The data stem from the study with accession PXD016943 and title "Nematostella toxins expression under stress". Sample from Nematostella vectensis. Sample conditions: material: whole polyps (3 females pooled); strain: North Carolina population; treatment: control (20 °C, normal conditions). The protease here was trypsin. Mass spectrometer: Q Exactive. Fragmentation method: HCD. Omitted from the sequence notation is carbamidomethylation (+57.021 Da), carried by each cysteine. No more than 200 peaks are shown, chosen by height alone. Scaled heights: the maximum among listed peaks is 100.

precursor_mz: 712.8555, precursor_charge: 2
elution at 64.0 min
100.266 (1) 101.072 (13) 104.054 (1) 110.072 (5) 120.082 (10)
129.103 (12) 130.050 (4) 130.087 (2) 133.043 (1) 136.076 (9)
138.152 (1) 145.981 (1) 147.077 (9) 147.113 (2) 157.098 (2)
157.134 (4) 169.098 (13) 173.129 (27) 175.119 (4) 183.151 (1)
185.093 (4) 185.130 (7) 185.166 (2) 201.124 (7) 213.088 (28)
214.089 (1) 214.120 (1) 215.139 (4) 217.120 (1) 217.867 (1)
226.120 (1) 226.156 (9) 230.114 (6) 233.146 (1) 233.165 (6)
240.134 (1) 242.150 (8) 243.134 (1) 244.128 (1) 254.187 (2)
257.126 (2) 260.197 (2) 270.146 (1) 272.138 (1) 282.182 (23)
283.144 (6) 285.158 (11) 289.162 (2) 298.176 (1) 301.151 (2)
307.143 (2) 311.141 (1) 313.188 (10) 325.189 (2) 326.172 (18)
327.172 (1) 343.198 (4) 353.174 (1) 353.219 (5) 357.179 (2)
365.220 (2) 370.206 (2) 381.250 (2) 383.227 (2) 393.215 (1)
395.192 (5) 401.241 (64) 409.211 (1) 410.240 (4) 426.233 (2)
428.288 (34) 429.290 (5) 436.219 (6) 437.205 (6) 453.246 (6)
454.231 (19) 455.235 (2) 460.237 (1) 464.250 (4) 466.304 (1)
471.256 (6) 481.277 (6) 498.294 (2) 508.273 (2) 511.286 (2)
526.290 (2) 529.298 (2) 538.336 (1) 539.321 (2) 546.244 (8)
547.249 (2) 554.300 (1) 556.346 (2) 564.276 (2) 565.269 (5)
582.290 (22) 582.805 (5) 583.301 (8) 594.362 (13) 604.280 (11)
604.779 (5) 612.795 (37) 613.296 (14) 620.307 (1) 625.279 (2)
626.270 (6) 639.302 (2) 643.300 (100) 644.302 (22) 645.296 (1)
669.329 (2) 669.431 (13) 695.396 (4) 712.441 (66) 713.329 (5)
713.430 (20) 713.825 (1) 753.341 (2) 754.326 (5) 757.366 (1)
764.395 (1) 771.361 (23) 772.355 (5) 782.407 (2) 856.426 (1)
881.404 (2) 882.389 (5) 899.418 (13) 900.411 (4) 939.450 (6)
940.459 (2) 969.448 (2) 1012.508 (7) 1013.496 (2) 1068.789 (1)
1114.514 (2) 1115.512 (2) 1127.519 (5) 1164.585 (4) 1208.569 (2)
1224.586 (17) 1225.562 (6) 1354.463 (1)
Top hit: SLPDLQQPPCNR - 99%
PTMs: only the fixed ones
Theoretical neutral mass: 1423.6878 Da
Cleavages seen: 10 of 11
Neutral mass: 1423.696 Da
Residues whose order the peaks leave open: P9-C10
Matched peaks: 101.072 -> imm. Q, 133.043 -> imm. C(cam), 173.129 -> a2, 175.119 -> y1, 201.124 -> b2, 272.138 -> y2-NH3, 289.162 -> y2, 298.176 -> b3, 326.172 -> internal LPD, 327.172 -> internal LPD 13C, 357.179 -> internal DLQ, 395.192 -> b4-H2O, 454.231 -> internal PDLQ, 455.235 -> internal PDLQ 13C, 498.294 -> a5, 508.273 -> b5-H2O, 526.290 -> b5, 546.244 -> y4, 547.249 -> y4 13C, 564.276 -> y9(2+), 582.290 -> internal PDLQQ, 604.280 -> y10-NH3(2+), 604.779 -> y10-NH3(2+) 13C, 612.795 -> y10(2+), 613.296 -> y10(2+) 13C, 626.270 -> y5-NH3, 643.300 -> y5, 644.302 -> y5 13C, 669.329 -> y11(2+), 754.326 -> y6-NH3, 764.395 -> b7-H2O, 771.361 -> y6, 782.407 -> b7, 882.389 -> y7-NH3, 899.418 -> y7, 1012.508 -> y8, 1127.519 -> y9, 1224.586 -> y10